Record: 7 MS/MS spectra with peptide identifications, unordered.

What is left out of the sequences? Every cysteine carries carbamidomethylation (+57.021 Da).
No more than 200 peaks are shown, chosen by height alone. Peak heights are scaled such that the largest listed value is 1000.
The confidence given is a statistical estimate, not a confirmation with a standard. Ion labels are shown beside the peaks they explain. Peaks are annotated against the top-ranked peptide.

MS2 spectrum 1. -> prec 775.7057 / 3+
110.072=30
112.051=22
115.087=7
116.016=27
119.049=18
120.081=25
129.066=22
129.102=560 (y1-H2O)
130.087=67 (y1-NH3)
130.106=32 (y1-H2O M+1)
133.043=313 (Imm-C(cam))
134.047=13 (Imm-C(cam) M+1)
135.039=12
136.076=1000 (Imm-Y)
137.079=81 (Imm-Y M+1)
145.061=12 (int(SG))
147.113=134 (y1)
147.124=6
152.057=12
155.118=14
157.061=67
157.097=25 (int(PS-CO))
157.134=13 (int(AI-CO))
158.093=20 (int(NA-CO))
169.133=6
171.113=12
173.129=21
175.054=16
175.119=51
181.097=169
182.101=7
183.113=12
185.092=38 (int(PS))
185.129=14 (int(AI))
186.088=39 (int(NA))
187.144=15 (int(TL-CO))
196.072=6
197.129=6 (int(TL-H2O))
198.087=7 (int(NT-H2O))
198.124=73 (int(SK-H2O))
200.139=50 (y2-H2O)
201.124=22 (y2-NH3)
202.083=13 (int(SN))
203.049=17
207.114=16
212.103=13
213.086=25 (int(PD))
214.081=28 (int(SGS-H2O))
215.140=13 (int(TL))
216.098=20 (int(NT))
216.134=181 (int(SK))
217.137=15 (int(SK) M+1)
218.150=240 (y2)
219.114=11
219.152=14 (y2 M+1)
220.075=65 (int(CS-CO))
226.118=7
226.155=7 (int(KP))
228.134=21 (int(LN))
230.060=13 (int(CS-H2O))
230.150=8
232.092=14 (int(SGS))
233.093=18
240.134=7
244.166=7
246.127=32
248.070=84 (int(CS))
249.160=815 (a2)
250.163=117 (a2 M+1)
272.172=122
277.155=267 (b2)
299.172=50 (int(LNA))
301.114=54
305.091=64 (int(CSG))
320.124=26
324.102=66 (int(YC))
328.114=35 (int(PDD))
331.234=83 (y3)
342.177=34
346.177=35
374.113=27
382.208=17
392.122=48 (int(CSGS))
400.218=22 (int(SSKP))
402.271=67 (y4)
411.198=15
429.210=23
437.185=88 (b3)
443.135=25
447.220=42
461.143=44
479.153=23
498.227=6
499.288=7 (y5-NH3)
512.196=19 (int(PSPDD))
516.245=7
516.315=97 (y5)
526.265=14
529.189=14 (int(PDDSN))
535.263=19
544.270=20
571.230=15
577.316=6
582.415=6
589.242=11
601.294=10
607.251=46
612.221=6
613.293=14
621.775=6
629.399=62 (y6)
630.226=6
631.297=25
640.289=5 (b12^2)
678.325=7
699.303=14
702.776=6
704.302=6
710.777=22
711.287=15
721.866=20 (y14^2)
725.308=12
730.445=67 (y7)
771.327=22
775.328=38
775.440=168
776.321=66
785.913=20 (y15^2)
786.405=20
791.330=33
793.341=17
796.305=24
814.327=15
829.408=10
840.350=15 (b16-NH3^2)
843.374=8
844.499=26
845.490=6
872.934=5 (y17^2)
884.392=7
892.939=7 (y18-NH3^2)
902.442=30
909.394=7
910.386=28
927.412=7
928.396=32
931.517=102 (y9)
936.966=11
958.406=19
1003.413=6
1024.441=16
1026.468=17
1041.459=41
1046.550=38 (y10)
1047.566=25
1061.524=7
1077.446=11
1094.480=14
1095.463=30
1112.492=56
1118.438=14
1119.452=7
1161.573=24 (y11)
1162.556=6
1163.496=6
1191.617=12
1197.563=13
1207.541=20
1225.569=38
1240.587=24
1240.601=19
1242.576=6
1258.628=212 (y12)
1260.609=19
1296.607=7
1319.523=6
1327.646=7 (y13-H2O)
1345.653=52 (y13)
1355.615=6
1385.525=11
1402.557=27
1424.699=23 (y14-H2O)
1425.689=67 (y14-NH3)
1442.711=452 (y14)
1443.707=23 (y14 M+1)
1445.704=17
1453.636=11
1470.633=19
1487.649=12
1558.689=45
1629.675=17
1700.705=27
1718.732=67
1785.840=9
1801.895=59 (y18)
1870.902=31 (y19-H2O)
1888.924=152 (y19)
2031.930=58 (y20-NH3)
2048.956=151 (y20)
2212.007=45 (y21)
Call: IYCSGSSKPSPDDSNTLNAIAK (prob. 99%)

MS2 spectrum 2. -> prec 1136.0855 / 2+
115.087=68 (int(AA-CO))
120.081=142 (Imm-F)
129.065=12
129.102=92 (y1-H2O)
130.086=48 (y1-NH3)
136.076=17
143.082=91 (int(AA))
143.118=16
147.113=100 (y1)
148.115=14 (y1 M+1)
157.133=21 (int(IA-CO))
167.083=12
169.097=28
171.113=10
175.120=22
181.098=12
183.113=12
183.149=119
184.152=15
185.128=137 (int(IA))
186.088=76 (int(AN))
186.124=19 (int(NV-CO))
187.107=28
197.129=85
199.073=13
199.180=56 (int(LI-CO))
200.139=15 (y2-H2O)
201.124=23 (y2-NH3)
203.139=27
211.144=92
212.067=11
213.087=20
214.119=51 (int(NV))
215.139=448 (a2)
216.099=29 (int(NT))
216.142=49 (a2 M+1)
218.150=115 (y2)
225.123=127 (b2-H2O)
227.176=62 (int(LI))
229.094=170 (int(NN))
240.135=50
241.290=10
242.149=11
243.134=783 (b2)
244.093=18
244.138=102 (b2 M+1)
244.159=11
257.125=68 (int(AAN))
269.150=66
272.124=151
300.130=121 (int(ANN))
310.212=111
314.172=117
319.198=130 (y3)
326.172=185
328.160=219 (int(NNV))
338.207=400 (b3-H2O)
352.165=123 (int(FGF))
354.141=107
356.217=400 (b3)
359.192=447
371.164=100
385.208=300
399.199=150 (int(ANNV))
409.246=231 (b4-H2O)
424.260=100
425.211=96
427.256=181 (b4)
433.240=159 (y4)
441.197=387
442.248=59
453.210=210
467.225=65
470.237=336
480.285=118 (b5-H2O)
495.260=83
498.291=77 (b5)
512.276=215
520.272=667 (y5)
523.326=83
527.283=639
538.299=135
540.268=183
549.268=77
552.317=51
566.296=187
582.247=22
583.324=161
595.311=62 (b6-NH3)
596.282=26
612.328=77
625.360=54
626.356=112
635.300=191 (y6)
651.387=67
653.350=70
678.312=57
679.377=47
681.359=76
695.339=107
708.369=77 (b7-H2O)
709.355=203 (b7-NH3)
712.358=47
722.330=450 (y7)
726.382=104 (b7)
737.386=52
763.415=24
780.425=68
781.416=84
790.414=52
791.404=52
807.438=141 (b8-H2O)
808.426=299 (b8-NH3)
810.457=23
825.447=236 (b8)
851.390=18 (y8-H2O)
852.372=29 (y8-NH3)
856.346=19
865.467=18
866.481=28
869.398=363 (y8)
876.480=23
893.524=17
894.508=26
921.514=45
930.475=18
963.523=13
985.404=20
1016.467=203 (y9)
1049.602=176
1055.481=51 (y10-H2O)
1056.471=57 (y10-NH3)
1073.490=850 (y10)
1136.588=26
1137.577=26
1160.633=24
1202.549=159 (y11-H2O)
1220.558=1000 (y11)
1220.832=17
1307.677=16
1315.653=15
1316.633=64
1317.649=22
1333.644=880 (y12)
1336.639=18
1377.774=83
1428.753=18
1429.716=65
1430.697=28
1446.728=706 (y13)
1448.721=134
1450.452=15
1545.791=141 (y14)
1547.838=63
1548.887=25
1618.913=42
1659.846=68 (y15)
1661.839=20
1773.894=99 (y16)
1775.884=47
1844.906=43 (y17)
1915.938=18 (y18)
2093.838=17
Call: ELIAANNVIIFGFFSDSNTAK (prob. 99%)

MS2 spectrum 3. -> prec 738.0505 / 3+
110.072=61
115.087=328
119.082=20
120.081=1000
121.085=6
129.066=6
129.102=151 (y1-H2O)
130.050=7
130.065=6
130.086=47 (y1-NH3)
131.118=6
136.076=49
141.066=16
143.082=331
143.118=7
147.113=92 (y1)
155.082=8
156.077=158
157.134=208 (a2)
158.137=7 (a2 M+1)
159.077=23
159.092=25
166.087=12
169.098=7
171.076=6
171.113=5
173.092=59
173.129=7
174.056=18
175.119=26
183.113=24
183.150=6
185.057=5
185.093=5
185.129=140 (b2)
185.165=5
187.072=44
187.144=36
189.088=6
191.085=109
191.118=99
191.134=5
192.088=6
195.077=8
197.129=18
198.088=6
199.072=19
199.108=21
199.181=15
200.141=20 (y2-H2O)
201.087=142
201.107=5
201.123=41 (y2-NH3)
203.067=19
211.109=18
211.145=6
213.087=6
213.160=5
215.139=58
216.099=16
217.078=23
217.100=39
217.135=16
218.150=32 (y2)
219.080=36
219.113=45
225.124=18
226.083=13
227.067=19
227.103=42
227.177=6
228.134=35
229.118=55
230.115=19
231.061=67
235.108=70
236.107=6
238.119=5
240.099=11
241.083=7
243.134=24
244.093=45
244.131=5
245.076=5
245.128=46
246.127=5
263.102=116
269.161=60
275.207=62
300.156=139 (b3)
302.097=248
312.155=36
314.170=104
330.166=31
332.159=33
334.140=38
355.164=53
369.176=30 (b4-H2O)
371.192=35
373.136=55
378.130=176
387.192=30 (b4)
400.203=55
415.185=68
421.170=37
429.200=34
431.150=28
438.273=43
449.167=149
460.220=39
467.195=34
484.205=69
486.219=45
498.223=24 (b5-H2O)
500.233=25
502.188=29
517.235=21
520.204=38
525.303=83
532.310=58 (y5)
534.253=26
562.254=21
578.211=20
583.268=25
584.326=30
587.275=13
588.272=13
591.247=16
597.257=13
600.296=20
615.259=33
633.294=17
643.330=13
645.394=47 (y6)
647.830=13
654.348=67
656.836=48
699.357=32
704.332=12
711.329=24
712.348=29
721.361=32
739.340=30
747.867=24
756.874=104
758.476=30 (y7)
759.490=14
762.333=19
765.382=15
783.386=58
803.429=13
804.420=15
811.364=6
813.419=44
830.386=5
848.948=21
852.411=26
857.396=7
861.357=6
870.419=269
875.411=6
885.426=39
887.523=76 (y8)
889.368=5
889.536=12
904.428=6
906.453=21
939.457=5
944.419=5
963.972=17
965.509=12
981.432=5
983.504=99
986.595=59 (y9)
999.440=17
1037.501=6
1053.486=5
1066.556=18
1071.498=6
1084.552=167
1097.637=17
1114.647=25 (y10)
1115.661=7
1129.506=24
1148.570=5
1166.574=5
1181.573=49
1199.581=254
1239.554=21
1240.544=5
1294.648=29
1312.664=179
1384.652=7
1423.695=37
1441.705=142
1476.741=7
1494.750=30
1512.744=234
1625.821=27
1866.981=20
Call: AIDSEPEQEVQVELLNSLAK (prob. 90%)

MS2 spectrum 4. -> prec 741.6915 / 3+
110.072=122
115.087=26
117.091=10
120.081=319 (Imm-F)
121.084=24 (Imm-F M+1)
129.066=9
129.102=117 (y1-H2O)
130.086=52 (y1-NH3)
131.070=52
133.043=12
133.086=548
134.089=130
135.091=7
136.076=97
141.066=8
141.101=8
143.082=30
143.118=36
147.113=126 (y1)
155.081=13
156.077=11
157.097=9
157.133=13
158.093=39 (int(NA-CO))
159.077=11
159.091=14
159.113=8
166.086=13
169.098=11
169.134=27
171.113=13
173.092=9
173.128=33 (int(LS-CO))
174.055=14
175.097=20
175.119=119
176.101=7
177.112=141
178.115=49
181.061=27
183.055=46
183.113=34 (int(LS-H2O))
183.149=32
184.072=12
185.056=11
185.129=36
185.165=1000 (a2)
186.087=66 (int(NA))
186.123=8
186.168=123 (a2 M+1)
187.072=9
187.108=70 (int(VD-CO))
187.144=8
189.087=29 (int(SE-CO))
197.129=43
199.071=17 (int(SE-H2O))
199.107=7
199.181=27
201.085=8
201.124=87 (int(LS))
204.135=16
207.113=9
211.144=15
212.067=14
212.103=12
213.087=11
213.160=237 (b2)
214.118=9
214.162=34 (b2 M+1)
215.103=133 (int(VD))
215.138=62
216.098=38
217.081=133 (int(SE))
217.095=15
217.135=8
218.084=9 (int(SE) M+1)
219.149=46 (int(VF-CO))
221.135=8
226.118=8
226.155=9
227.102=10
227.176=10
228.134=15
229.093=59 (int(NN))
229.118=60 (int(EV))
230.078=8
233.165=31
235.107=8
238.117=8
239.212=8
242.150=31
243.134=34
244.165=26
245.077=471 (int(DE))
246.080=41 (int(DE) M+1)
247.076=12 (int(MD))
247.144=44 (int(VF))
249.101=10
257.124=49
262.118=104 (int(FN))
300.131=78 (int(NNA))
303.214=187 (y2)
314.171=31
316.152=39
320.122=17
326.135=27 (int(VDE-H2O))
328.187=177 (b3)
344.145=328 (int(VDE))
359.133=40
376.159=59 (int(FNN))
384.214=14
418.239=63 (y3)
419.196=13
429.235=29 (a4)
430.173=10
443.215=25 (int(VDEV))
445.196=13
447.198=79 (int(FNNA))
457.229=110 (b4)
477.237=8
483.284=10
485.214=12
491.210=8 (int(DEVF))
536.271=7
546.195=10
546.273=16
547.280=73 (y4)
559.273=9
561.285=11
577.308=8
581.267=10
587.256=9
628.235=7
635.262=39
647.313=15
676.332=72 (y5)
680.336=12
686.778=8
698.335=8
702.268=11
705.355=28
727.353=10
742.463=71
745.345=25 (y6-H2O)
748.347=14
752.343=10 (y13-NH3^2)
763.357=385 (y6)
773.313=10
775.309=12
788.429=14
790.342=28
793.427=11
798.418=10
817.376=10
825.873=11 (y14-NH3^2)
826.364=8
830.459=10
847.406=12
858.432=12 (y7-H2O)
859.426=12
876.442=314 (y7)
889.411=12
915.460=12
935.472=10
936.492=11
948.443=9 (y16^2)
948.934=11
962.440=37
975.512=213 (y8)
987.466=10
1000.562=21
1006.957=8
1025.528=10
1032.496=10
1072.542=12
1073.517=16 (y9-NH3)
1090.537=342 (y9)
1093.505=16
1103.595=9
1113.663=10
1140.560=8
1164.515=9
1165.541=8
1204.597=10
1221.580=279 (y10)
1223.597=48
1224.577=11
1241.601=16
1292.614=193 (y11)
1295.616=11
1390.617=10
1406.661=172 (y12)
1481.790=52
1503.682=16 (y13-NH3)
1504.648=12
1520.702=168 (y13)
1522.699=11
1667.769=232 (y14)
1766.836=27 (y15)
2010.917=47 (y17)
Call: LVDEVFNNAMDVLSEEDRK (prob. 99%)

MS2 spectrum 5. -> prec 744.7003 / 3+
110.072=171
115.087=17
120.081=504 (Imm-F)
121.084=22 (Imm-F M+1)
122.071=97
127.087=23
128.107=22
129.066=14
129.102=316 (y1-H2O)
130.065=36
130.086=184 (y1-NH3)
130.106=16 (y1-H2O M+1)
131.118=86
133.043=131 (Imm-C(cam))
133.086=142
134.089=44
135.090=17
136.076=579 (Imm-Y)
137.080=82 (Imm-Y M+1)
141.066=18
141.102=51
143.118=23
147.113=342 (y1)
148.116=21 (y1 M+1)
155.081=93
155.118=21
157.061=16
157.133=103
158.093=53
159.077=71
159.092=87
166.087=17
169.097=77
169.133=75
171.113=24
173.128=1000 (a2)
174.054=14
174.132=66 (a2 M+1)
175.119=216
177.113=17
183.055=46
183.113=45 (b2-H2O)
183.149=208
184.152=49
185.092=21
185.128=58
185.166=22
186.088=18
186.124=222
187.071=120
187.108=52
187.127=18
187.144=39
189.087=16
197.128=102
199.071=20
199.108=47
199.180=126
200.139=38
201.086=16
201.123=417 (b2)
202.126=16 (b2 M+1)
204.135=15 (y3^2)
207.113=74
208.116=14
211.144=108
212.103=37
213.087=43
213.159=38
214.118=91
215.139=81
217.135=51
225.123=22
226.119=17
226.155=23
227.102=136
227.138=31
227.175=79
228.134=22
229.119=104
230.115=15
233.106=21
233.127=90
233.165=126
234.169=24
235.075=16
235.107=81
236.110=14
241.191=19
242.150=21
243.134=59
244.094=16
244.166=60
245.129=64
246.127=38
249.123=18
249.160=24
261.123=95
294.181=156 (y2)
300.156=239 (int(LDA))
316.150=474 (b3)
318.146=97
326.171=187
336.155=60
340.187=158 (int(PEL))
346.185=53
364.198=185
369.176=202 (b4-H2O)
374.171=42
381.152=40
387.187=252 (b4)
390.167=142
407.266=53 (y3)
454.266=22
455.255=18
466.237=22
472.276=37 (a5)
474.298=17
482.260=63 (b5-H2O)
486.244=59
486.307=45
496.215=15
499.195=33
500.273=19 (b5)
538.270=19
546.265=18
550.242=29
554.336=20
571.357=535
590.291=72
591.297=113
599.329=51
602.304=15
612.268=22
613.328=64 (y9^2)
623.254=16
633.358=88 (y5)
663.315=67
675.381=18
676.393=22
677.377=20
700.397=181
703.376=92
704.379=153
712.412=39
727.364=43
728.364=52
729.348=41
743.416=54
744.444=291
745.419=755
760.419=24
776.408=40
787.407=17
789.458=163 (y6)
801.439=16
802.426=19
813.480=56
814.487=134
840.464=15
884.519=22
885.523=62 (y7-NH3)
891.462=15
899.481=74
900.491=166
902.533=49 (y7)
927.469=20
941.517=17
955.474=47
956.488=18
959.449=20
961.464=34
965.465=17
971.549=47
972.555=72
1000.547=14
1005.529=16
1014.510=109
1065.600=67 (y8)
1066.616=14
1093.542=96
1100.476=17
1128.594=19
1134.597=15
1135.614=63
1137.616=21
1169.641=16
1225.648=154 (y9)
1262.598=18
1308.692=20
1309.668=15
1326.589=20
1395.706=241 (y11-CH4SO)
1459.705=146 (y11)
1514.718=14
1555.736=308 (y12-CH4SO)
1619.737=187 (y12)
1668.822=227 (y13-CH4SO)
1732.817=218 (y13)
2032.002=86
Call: SLDAILCSM[Oxidation]CYIRPELFK (prob. 99%)

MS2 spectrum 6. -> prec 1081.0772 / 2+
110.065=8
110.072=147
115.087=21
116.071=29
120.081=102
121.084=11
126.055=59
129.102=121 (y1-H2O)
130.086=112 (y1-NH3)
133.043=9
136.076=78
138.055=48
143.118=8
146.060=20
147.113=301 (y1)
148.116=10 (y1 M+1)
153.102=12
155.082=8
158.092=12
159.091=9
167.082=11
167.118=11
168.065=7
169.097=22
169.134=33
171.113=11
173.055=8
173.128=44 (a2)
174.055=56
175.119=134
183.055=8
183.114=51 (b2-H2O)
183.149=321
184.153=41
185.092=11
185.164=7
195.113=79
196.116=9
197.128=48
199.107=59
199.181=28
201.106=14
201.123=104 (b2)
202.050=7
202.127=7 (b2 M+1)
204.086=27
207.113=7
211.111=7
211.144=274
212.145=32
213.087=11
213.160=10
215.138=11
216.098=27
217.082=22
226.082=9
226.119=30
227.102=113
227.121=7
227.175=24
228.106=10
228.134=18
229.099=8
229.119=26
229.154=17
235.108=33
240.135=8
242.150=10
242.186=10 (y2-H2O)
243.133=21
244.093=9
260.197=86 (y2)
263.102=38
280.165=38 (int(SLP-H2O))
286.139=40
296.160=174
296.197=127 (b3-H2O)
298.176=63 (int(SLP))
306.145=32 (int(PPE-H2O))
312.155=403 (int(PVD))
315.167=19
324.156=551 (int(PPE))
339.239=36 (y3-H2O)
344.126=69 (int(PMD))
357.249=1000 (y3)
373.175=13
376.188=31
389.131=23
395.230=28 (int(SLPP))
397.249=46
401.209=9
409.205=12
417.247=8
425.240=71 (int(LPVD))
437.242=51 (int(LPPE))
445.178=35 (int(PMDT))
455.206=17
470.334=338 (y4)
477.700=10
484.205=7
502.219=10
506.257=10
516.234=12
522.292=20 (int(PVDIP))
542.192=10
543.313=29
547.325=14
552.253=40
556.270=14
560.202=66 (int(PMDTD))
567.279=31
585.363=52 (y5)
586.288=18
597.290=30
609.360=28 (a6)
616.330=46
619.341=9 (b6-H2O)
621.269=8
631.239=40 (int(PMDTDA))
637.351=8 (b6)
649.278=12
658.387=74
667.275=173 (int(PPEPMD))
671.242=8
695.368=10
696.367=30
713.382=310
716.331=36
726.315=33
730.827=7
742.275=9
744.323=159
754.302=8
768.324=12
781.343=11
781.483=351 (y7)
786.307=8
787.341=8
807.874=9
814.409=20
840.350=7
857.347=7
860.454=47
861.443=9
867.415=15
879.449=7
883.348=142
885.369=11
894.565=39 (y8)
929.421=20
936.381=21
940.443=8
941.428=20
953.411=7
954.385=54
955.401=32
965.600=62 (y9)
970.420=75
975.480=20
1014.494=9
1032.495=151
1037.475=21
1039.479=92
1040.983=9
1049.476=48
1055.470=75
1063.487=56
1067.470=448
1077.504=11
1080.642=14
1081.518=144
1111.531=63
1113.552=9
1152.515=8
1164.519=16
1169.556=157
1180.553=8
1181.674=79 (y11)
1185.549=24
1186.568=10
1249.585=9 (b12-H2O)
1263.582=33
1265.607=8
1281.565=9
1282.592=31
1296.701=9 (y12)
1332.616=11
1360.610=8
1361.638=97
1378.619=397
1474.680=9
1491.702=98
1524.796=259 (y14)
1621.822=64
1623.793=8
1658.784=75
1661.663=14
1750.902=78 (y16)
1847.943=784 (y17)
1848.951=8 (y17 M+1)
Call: ISLPPEPMDTDALPVDIPIK (prob. 99%)

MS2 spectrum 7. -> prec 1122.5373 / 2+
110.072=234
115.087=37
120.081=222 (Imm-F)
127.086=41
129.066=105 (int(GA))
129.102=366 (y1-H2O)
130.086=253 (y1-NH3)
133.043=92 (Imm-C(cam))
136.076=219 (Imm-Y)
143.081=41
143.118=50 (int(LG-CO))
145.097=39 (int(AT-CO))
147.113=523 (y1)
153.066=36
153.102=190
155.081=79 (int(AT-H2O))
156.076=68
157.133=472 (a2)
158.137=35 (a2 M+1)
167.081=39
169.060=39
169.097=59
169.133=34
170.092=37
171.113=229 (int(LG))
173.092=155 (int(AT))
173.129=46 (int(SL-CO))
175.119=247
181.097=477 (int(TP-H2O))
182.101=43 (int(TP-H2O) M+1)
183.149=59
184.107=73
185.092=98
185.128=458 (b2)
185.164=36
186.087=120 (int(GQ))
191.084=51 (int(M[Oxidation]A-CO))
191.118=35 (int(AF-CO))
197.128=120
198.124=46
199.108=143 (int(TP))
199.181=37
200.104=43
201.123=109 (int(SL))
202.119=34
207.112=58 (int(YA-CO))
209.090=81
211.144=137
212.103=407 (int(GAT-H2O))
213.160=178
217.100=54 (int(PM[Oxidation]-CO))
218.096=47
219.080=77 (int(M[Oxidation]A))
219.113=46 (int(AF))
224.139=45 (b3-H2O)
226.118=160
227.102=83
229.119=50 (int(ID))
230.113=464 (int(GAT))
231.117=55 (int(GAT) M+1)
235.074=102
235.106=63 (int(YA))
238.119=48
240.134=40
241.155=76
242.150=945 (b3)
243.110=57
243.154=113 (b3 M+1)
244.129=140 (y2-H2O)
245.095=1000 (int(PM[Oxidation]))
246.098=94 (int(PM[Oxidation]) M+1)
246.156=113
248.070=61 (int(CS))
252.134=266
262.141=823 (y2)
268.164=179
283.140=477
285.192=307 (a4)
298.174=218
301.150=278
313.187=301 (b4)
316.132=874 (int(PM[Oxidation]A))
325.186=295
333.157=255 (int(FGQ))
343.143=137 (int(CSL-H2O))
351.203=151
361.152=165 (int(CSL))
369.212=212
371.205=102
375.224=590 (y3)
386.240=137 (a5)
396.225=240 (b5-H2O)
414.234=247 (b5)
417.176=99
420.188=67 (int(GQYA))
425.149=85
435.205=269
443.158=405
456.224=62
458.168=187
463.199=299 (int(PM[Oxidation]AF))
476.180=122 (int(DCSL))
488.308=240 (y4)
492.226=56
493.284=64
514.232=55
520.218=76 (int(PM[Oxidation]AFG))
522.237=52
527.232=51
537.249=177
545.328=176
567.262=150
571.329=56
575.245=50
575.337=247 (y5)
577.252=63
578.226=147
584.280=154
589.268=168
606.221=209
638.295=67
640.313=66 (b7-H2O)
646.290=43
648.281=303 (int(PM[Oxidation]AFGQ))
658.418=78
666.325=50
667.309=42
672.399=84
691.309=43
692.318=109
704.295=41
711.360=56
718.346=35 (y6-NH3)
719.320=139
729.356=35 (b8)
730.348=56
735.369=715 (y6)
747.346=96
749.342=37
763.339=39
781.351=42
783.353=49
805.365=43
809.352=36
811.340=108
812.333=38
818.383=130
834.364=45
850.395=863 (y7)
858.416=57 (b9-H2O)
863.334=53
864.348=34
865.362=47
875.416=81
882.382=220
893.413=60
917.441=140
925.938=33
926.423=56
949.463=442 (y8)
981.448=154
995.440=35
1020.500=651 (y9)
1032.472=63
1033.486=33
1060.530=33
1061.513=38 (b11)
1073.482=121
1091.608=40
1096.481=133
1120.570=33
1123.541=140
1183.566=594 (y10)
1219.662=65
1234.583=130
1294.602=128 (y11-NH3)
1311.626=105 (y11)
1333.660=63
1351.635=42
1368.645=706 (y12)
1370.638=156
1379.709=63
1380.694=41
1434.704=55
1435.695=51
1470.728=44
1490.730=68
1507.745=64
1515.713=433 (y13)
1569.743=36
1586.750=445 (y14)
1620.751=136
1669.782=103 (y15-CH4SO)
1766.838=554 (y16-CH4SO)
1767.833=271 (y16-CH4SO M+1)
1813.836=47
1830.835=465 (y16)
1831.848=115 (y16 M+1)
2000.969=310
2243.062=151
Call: ALGATPM[Oxidation]AFGQYAVDCSLIDK (prob. 99%)

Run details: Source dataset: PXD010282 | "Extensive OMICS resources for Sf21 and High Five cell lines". The study's record names Spodoptera frugiperda and Trichoplusia ni. The peptides result from digestion with trypsin. Fragments with a clear isotope pattern were recalculated as singly charged ions.